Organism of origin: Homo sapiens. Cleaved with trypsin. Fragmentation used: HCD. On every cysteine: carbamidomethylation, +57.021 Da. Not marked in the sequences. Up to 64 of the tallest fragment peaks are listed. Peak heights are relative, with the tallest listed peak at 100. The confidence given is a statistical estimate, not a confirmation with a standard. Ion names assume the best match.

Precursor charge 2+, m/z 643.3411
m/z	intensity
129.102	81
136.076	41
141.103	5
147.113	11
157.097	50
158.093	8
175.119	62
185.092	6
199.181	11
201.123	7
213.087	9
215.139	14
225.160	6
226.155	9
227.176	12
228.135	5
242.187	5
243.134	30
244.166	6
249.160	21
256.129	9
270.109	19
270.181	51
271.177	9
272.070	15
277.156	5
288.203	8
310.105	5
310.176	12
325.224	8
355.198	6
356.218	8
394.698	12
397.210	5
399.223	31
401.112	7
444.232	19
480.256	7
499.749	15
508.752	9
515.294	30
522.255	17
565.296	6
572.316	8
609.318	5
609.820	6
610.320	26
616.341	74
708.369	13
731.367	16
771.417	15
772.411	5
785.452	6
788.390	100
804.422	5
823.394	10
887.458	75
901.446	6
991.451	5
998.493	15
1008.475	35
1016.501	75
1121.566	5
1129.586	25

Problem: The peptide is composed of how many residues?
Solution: 11 residues long.

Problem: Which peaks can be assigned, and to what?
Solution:
175.12,y1
515.29,y4
616.34,y5
731.37,y6
788.39,y7
394.70,y7++
887.46,y8
444.23,y8++
1016.50,y9
508.75,y9++
1129.59,y10
565.30,y10++
157.10,b1
270.18,b2
399.22,b3
158.09,y1-NH3
998.49,y9-H2O
499.75,y9-H2O++
129.10,a1
242.19,a2
215.14,internal-IE-CO
226.16,internal-PK
243.13,internal-IE

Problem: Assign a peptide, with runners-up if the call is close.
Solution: [Carbamyl]-IIEVGDTPKDR
Posterior probability: 99%

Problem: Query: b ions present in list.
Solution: b1, b2 and b3.

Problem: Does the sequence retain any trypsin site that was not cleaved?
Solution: The chain stayed uncut after K9, which makes 1.